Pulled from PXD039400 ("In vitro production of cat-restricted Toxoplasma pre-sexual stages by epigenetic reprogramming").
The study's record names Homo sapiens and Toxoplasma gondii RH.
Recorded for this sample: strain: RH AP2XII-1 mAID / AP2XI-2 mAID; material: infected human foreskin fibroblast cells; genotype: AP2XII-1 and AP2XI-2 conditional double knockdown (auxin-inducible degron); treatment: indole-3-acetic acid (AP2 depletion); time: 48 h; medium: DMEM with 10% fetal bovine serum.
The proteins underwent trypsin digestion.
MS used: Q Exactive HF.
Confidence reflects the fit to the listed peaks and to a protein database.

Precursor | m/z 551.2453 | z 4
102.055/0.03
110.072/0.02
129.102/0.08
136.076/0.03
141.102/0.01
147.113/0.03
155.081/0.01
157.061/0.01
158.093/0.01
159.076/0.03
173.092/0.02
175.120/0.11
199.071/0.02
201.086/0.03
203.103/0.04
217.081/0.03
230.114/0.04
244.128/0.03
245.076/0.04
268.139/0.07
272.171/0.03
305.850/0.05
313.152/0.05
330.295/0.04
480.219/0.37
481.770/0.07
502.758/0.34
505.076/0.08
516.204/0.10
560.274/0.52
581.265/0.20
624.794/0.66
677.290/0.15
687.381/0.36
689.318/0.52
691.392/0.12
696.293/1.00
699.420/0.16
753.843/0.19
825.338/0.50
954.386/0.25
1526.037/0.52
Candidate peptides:
* (pyro)-QRPDTDEEEDEAERESKR 99%
Mods: cyclisation to pyroglutamate on the N-terminus
Share of listed intensity explained: 70%
Bond coverage: 9 of 17
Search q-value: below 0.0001
Protein match: Regulator of chromosome condensation RCC1 (BN1205_034310, B9QGB2)
Species: Toxoplasma gondii
Observed mass: 2200.952 Da
Interpreted peaks:
| m/z | ion |
|---|---|
| 696.293 | b(6) |
| 624.794 | y(10)^2 |
| 560.274 | y(9)^2 |
| 689.318 | y(11)^2 |
| 825.338 | b(7) |
| 480.219 | b(4) |
| 502.758 | y(8)^2 |
| 954.386 | b(8) |
| 581.265 | b(5) |
| 753.843 | y(12)^2 |
| 175.120 | y(1) |
| 268.139 | b(2) |
| 245.076 | internal DE |
| 102.055 | imm(E) |
| 201.086 | internal EA |
| 217.081 | internal DT |
| 199.071 | internal DT-18 |
| 173.092 | internal EA-28 |
| 158.093 | y(1)-17 |